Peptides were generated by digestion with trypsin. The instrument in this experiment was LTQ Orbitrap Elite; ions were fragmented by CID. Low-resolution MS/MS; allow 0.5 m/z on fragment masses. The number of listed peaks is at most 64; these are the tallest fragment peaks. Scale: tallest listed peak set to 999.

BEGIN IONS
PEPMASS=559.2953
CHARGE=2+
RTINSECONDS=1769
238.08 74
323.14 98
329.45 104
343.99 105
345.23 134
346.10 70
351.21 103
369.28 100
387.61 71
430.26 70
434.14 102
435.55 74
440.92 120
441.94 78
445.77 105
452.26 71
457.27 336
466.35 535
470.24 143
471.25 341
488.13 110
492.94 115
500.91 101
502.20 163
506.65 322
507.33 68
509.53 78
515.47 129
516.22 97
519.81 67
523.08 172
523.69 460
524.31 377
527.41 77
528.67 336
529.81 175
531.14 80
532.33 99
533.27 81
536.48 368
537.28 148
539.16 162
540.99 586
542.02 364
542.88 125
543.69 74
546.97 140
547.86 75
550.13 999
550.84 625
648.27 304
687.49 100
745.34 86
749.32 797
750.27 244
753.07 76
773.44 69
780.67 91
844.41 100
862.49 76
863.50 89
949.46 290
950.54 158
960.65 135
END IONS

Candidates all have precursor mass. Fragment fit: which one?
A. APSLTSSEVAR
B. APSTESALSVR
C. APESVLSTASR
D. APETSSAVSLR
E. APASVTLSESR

A: APSLTSSEVAR. A count of matched b and y ions gives 9 for A, 4 for B, 3 for C, 2 for D and 3 for E.

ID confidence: 99%
Peaks accounted for: b3-H2O at 238.08; y3 at 345.23; b4-H2O at 351.21; b4 at 369.28; b5-H2O at 452.26; b5 at 470.24; y10++ at 523.69; b6-H2O at 539.16; parent-H2O++ at 550.13; y6 at 648.27; y7 at 749.32; y7 13C at 750.27; b8 at 773.44; y8-H2O or a9 at 844.41; y8 at 862.49; y9 at 949.46; y9 13C at 950.54